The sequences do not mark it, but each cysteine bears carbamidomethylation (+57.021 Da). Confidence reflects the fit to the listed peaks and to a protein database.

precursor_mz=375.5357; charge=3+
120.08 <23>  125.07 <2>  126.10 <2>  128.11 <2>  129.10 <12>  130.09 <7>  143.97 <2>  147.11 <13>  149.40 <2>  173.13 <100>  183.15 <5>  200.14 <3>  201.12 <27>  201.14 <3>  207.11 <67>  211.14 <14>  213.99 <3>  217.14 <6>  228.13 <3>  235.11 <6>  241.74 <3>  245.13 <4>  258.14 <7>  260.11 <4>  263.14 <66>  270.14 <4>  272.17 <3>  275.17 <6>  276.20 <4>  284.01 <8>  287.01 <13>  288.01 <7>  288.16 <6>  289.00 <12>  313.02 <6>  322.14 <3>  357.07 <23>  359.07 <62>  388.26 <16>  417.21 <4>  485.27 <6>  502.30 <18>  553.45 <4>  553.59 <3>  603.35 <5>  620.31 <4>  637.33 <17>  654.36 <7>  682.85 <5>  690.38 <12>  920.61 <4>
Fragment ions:
| m/z | ion |
|---|---|
| 120.08 | imm. F |
| 129.10 | y(1)-H2O |
| 130.09 | y(1)-NH3 |
| 147.11 | y(1) |
| 173.13 | a(2) |
| 201.12 | b(2) |
| 258.14 | y(2)-NH3 |
| 270.14 | b(3)-H2O |
| 275.17 | y(2) |
| 288.16 | b(3) |
| 322.14 | internal-SFS |
| 388.26 | y(3) |
| 417.21 | b(4)-H2O |
| 485.27 | y(4)-NH3 |
| 502.30 | y(4) |
| 603.35 | y(5) |
| 690.38 | y(6) |
Leading candidate: SLSFSTNLQK (0.99)
Mods: none | Elemental formula: C49H81N13O17 | Theoretical neutral mass: 1123.5873 Da | Share of listed intensity explained: 42% | Bonds covered: 8 of 9 | Measured neutral mass: 1123.585 Da | Order not fixed by the main ion series: S1-L2

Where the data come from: The sample material stems from Homo sapiens. The protein sample was treated with trypsin for digestion. The experiment used HCD for fragmentation.